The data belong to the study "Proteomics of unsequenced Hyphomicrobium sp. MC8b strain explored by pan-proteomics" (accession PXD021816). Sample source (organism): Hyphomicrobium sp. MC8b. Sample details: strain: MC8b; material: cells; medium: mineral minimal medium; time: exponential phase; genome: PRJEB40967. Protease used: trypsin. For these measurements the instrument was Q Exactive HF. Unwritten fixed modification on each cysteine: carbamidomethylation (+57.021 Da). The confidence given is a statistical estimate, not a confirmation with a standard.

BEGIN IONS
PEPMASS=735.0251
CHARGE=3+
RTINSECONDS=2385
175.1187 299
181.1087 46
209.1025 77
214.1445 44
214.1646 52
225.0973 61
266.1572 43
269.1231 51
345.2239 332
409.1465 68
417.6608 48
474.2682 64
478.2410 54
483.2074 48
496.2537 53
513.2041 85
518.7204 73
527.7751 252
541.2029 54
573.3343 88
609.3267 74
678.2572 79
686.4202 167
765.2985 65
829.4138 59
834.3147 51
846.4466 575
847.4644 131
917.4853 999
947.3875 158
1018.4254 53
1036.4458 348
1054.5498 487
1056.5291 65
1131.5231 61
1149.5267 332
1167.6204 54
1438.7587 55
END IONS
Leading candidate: GGSESHHSSVAIHACLVEGLR
Estimated confidence: 99%
Next best: none found
Elemental formula: C91H147N31O31S
Intensity explained: 81%
Residues whose order the peaks leave open: G1-V10, G19-L20
Annotated peaks: 175.1187: y1 | 181.1087: int. HA-CO | 209.1025: int. HA | 225.0973: int. SH | 345.2239: y3 | 474.2682: y4 | 483.2074: b10^2 | 518.7204: b11^2 | 527.7751: y9^2 | 573.3343: y5 | 686.4202: y6 | 829.4138: y7-NH3 | 846.4466: y7 | 917.4853: y8 | 947.3875: b10-H2O | 1018.4254: b11-H2O | 1036.4458: b11 | 1054.5498: y9 | 1131.5231: b12-H2O | 1149.5267: b12 | 1167.6204: y10